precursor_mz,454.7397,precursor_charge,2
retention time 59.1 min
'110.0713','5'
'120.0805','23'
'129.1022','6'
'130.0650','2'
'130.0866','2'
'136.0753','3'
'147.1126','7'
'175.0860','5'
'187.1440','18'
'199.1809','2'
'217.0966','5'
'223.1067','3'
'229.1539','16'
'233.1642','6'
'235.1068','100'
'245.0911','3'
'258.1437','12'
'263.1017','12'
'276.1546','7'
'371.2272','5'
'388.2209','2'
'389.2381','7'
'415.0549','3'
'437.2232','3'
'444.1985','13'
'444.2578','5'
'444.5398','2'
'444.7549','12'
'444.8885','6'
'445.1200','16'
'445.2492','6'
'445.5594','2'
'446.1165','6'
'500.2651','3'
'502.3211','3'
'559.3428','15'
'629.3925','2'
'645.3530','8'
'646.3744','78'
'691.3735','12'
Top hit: DFSGLLEK [firm]
PTMs: none | Theoretical neutral mass: 907.4651 Da | Share of listed intensity explained: 64% | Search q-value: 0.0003 | Protein: Alpha-fetoprotein (AFP, P02771) | Taxon: Homo sapiens | Measured neutral mass: 907.465 Da | Cleavage: one end was not made by the enzyme
Identified fragments: 120.0805 (F immonium); 129.1022 (y1-H2O); 130.0866 (y1-NH3); 147.1126 (y1); 235.1068 (a2); 245.0911 (b2-H2O); 258.1437 (y2-H2O); 263.1017 (b2); 276.1546 (y2); 371.2272 (y3-H2O); 388.2209 (y7-H2O²⁺); 389.2381 (y3); 502.3211 (y4); 559.3428 (y5); 646.3744 (y6)

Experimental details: The specimen is from Homo sapiens. Global proteomics of tracheal aspirate and plasma from intubated extremely premature infants with lung injury, to find the composition and origin of lung fluid proteins and candidate biomarkers of later respiratory outcome. This deposit contains tracheal aspirate and plasma runs from different infants. Experimental condition: material: tracheal aspirate; clinical group: intubated premature infant with lung injury. Digest: trypsin. Instrument used: Q Exactive. Fragmentation used: HCD.